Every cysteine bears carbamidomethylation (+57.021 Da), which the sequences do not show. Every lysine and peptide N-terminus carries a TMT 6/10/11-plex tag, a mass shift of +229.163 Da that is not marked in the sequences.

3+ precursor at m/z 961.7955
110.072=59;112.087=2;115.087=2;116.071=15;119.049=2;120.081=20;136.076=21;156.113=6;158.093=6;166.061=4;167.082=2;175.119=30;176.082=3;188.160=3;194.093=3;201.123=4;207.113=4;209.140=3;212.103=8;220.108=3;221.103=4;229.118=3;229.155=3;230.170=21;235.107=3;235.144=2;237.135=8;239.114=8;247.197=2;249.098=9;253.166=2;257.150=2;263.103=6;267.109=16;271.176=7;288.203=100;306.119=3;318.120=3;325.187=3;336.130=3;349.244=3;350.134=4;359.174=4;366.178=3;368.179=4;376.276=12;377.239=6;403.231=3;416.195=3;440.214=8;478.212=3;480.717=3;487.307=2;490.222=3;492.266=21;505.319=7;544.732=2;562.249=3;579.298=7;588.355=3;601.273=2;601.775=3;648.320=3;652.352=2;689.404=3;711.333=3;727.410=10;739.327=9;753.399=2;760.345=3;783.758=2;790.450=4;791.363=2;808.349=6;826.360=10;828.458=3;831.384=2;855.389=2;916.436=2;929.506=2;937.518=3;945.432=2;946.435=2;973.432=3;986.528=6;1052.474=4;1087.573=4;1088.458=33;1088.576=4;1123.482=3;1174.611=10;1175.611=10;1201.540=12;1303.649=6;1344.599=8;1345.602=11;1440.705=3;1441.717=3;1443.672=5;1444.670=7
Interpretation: FDSCSFDLE[Methyl]VHESTGTTPNIDIR - 90%
Modifications: methylation on E9; Chemical formula: C121[13C]4H192N31[15N]O44S; Error: +1.8 ppm; Explained intensity: 76%; Bond coverage: 20 of 22; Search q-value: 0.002; From protein: Myosin-binding protein C, slow-type (Mybpc1, A0A571BEN1); Protein positions: 137-159; Organism: Mus musculus; Neutral mass: 2882.365 Da
Annotated peaks: 288.203 = y2; 110.072 = imm(H); 1088.458 = b7; 175.119 = y1; 492.266 = b2; 230.170 = intact tag; 120.081 = imm(F); 267.109 = internal HE; 1201.540 = b8; 1345.602 = b9+i; 727.410 = y6; 1175.611 = y11+i; 826.360 = b5; 1174.611 = y11; 739.327 = b4; 249.098 = internal HE-H2O; 212.103 = internal PN; 237.135 = internal VH; 1344.599 = b9; 239.114 = internal HE-CO; 440.214 = internal PNID; 271.176 = y2-NH3; 1444.670 = b10+i; 579.298 = b3; 1303.649 = y12; 986.528 = y9; 377.239 = b1; 158.093 = y1-NH3; 808.349 = b5-H2O; 263.103 = internal FD; 1443.672 = b10; 207.113 = internal SF-CO; 350.134 = internal SFD; 1088.576 = y10+i; 201.123 = internal DL-CO; 1087.573 = y10; 973.432 = b6; 229.118 = internal DL; 366.178 = internal VHE; 1441.717 = y13+i; 229.155 = internal LE[Methyl]-CO; 1440.705 = y13; 209.140 = internal VH-CO; 711.333 = a4; 325.187 = internal PNI; 828.458 = y7; 349.244 = a1; 235.107 = internal SF; 403.231 = y3; 855.389 = b12²⁺; 929.506 = y8; 257.150 = internal LE[Methyl]; 112.087 = imm(R-NH3); 946.435 = a6+i; 945.432 = a6

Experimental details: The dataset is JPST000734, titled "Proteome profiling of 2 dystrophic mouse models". The analysed material came from Mus musculus. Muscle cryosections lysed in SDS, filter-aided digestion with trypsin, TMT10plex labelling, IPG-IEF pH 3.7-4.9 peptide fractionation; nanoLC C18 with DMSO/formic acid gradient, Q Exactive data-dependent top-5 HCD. Experimental condition: strain: C57BL/6 background; material: tibialis anterior muscle; health: mixed: healthy and Duchenne muscular dystrophy models; time: 80 weeks of age; multiplexed genotypes: wild type, mdx, mdx52 (3 mice each); fraction: IEF fraction 25. Proteolysis was carried out with trypsin. Instrument = Q Exactive; fragmentation = HCD.